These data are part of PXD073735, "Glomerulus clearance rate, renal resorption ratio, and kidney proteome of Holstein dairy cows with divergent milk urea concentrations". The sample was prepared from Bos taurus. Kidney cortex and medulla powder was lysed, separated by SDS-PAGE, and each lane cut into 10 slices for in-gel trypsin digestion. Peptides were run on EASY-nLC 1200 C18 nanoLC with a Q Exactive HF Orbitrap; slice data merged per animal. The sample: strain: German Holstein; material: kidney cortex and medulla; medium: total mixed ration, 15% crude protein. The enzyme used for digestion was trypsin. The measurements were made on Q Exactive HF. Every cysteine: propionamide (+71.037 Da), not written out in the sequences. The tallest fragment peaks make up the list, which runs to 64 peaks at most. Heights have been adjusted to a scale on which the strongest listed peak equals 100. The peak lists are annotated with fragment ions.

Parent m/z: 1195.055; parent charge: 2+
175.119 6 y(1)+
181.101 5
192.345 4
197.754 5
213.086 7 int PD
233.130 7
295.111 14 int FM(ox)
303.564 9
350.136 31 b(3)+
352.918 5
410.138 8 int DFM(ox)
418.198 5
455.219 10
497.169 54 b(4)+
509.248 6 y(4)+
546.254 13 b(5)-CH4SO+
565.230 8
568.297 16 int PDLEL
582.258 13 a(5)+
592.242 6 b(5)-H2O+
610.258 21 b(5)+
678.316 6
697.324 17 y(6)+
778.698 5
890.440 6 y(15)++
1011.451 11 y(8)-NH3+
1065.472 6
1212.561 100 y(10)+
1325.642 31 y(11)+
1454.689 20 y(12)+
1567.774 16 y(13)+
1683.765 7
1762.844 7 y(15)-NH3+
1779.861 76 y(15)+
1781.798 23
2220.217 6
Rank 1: SDFM(ox)LPDLELPSW(diox)LSTGNYR (highly likely, 85%)
Elemental formula: C106H157N25O36S
Backbone bonds with an ion: 10 of 19
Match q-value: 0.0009
Protein: Ganglioside GM2 activator (GM2A, E1BI28)
Residues: 140-159
Species: Bos taurus
Observed mass: 2388.095 Da